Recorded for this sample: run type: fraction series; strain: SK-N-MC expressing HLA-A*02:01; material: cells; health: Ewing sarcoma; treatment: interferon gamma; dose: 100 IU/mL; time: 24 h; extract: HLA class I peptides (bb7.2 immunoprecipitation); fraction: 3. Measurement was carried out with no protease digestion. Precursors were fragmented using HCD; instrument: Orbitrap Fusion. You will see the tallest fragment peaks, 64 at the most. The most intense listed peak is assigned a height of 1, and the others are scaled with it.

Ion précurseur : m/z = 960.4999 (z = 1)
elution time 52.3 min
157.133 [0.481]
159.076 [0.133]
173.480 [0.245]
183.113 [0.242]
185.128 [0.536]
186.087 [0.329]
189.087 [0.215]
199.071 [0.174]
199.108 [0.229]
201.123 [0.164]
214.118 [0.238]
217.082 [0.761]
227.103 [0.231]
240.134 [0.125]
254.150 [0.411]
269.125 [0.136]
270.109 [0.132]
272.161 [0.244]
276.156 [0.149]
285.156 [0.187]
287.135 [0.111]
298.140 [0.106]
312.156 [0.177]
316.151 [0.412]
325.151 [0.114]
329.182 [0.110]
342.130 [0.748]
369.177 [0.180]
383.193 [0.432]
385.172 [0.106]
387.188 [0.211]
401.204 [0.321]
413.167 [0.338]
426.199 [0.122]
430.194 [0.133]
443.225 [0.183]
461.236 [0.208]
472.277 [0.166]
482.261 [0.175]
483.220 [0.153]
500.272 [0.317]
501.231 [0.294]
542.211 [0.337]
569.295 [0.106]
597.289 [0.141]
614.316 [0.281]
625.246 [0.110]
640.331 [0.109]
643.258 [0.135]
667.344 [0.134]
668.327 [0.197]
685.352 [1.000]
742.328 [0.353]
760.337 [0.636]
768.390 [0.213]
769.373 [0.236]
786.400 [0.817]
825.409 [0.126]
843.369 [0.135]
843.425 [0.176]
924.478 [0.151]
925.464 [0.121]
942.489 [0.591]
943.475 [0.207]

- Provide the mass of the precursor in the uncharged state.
  It is 959.493 Da, since (m/z − 1.00728) × 1 gives that value.

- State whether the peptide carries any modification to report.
  No, none to report.

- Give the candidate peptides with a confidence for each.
  1. ALSEVNATGV (99%)

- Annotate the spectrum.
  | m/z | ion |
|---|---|
| 157.133 | a2 |
| 159.076 | int. TG |
| 183.113 | int. LS-H2O |
| 185.128 | b2 |
| 186.087 | int. NA |
| 189.087 | int. SE-CO |
| 199.071 | int. SE-H2O |
| 201.123 | int. LS |
| 214.118 | int. VN |
| 217.082 | int. SE |
| 269.125 | int. NAT-H2O |
| 272.161 | b3 |
| 276.156 | y3 |
| 285.156 | int. VNA |
| 287.135 | int. NAT |
| 298.140 | int. SEV-H2O |
| 316.151 | int. SEV |
| 329.182 | y4-H2O |
| 401.204 | b4 |
| 430.194 | int. SEVN |
| 443.225 | y5-H2O |
| 461.236 | y5 |
| 472.277 | a5 |
| 482.261 | b5-H2O |
| 500.272 | b5 |
| 597.289 | b6-NH3 |
| 614.316 | b6 |
| 667.344 | b7-H2O |
| 668.327 | b7-NH3 |
| 685.352 | b7 |
| 768.390 | b8-H2O |
| 769.373 | b8-NH3 |
| 786.400 | b8 |
| 825.409 | b9-H2O |
| 843.425 | b9 |
| 942.489 | precursor-H2O |
| 943.475 | precursor-NH3 |

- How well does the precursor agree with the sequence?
  We calculate m/z 960.4997, so the error is +0.3 ppm.